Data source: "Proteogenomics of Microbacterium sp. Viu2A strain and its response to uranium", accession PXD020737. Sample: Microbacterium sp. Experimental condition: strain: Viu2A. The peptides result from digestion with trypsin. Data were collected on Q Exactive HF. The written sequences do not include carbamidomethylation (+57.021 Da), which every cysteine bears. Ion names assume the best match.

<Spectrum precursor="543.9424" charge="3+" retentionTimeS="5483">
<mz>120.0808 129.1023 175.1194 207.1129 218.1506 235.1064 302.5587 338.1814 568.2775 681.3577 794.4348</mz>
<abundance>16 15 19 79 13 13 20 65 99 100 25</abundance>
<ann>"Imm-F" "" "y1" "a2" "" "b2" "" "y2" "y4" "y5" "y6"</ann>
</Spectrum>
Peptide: SFENSTAVLLTEYR
Estimated confidence: highly likely
PTMs: none | Monoisotopic mass: 1628.8046 Da | Error: +0.5 ppm | Intensity explained: 90% | Protein match: 50S ribosomal protein L10 (rplJ, A0ACD4B453) | Measured neutral mass: 1628.805 Da | Residues whose order the peaks leave open: S1-F2, E3-V8, T11-E12